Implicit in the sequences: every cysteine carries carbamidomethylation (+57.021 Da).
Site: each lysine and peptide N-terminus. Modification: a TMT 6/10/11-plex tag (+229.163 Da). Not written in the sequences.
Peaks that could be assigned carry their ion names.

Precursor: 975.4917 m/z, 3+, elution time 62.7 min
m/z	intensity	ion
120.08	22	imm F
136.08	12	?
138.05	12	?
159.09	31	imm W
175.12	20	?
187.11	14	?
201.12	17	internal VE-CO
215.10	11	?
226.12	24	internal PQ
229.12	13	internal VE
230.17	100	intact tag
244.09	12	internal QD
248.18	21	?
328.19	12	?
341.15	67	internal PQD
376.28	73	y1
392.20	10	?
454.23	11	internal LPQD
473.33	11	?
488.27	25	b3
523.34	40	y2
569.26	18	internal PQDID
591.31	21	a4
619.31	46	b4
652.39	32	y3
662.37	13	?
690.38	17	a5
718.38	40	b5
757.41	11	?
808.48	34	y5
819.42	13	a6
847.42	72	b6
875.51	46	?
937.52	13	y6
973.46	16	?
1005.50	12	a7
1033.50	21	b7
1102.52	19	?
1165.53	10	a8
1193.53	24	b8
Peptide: SGNMVEWCLPQDIDLEGVEFK
Conf.: 99%
Backbone bonds with an ion: 11 of 20; Protein: DENN domain-containing protein 11 (Dennd11, Q0PGW2); Organism: Rattus norvegicus

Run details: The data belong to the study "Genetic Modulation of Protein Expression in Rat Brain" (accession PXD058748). Sample from Rattus norvegicus. Experimental condition: material: whole brain. The protease here was trypsin. Fragment spectra were generated by HCD and measured on Orbitrap Fusion.